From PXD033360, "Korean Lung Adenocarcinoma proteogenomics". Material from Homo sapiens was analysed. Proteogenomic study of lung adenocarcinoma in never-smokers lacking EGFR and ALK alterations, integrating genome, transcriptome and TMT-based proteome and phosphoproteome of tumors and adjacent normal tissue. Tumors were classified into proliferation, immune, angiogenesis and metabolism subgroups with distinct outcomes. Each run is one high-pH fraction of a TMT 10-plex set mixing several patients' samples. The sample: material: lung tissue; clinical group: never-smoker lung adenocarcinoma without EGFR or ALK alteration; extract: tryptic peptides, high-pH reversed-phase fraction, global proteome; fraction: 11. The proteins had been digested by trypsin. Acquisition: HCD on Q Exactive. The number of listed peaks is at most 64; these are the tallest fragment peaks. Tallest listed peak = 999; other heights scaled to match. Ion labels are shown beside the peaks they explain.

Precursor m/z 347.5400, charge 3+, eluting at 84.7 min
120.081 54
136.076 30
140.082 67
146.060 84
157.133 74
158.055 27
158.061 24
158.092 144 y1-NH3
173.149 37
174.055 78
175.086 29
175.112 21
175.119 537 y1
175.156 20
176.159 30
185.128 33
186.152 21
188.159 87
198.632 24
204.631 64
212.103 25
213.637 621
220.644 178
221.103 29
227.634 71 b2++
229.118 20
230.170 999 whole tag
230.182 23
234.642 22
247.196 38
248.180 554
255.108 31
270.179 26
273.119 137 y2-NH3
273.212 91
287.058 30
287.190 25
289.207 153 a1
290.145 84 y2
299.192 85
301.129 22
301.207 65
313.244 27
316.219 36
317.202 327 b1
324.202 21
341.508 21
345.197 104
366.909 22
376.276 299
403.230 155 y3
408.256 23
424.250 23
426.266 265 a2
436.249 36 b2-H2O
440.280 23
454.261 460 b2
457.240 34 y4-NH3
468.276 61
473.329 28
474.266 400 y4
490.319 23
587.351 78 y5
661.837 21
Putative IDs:
- (+229.16)-SHLALDR, 0.99
Modifications: a TMT 6/10/11-plex tag on the N-terminus
Mass error: +0.4 ppm
Matched intensity: 53%
Backbone bonds with an ion: 6 of 6
Protein match: Zinc finger C3H1 domain-containing protein (ZFC3H1, O60293)
Location: 137-143
Observed mass: 1039.598 Da
Residues the ladder does not order: none